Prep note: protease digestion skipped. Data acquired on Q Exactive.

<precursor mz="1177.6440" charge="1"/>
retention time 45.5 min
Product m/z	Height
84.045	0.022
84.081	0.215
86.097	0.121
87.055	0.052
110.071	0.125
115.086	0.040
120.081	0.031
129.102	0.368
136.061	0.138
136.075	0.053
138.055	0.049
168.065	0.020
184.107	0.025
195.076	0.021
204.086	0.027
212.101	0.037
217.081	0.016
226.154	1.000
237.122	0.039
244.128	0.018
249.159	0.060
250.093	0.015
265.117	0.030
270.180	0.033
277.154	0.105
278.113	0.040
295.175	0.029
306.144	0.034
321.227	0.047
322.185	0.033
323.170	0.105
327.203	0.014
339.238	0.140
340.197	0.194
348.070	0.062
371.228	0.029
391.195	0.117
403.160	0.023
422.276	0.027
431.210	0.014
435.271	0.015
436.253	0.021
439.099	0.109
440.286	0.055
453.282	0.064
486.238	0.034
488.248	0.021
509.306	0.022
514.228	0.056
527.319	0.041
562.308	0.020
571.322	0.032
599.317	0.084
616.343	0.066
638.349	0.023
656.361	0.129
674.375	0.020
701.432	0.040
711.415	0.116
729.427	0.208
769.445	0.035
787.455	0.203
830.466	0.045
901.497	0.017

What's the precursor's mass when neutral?
The neutral mass is 1176.637 Da, from (m/z − 1.00728) × 1.

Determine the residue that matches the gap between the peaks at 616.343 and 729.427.
They sit 113.084 apart, and that matches leucine or isoleucine (L/I) (residue mass 113.084).

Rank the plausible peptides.
LYNPKITSEL
How sure: almost certain

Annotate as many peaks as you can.
84.081 imm. K-NH3; 729.427 b6; 787.455 y7; 340.197 int. NPK; 339.238 int. PKI; 656.361 int. PKITSE; 86.097 imm. L/I; 391.195 b3; 711.415 b6-H2O; 277.154 b2; 599.317 b5-NH3; 616.343 b5; 453.282 int. NPKI; 249.159 a2; 440.286 int. PKIT; 136.075 imm. Y; 87.055 imm. N; 830.466 b7; 527.319 int. PKITS; 701.432 a6; 769.445 y7-H2O; 84.045 imm. E-H2O; 488.248 b4; 562.308 y5; 901.497 y8; 431.210 y4-H2O

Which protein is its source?
Telomere-associated protein RIF1 (RIF1, Q5UIP0), residues 83 to 92.

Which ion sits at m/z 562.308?
The ion y5 gives the peak at m/z 562.308; it corresponds to the last 5 residues (ITSEL), charge 1+.

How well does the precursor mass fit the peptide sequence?
Calculation gives m/z 1177.6463, hence an error of -2.0 ppm.